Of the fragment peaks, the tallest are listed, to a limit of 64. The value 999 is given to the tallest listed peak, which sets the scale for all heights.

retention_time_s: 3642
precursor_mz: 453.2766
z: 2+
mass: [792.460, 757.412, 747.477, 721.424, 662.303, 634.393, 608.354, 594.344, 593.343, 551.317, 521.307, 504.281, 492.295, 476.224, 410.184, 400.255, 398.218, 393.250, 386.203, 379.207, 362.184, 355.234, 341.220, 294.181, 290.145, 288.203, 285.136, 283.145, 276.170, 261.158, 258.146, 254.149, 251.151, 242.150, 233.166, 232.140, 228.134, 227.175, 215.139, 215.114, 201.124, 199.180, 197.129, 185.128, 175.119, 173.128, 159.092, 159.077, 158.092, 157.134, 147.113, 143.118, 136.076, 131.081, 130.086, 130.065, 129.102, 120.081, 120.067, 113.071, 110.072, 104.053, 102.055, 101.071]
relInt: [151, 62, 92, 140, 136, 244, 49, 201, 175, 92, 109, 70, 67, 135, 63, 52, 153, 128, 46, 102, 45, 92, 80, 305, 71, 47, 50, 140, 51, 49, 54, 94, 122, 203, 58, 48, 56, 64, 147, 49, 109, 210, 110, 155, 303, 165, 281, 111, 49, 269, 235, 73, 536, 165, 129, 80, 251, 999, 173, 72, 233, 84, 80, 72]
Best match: IAGISGIFK
Probability: 95%
PTMs: none
Precursor error: +0.5 ppm
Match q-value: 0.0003
Protein: Lariat debranching enzyme (ldbr, Q9VSD7)
Location: 120-128
Organism: Drosophila melanogaster
Residues whose order the peaks leave open: S5-I7
Peak identities: 120.081 -> imm F, 129.102 -> y1-H2O, 130.086 -> y1-NH3, 147.113 -> y1, 157.134 -> a2, 185.128 -> b2, 242.150 -> b3, 258.146 -> internal GIS, 276.170 -> y2-H2O, 294.181 -> y2, 355.234 -> b4, 551.317 -> y5, 721.424 -> y7, 792.460 -> y8
Probable co-eluting peptide: ASLLQVFK, 2+, precursor 453.28. Ions: 159.077 -> b2, 393.250 -> y3, 521.307 -> y4, 634.393 -> y5, 747.477 -> y6

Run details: The specimen is from Drosophila melanogaster. Protease: trypsin. Acquisition details: instrument Q Exactive, fragmentation HCD.